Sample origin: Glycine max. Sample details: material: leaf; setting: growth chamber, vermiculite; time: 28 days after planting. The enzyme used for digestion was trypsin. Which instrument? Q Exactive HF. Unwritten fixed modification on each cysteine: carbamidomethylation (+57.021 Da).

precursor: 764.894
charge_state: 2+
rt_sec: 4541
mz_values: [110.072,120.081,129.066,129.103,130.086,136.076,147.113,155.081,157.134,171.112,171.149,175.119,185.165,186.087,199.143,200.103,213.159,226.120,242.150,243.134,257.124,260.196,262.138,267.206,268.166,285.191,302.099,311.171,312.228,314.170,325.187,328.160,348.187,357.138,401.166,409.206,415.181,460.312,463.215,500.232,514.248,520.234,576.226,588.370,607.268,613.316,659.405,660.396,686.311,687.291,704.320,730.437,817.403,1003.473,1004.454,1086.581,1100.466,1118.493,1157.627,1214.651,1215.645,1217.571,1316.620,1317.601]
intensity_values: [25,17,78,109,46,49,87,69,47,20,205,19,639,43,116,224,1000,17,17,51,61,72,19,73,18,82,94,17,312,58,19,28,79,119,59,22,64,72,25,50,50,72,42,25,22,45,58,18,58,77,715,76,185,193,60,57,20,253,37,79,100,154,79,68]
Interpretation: IVVVDGELPSGDSNK
How sure: 0.99
Modified residues: none
Formula: C65H109N17O25
Bond coverage: 11 of 14
Protein match: Phospholipase D (LOC100784434, I1M5T2)
Residues the ladder does not order: I1-V2, G6-E7, S13-N14
Annotation: y1-H2O = 129.103, y1-NH3 = 130.086, y1 = 147.113, internal-VV-CO = 171.149, a2 = 185.165, internal-VV = 199.143, b2 = 213.159, internal-EL = 243.134, internal-DGE = 302.099, b3 = 312.228, internal-VVD = 314.170, y3 = 348.187, internal-PSGD = 357.138, internal-VDGE = 401.166, y8(2+) = 409.206, internal-DGEL = 415.181, y4 = 463.215, y5 = 520.234, y6 = 607.268, y7-H2O = 686.311, y7-NH3 = 687.291, y7 = 704.320, y8 = 817.403, y10 = 1003.473, y11 = 1118.493, y12 = 1217.571, y13 = 1316.620
Likely interfering peptide: AGAIGANNQAAQSILK, charge 2, m/z 763.92; its peaks: b2 = 129.066, b3 = 200.103, y2 = 260.196, y4 = 460.312, y5 = 588.370, y6 = 659.405, y10 = 1086.581, y11 = 1157.627, y12 = 1214.651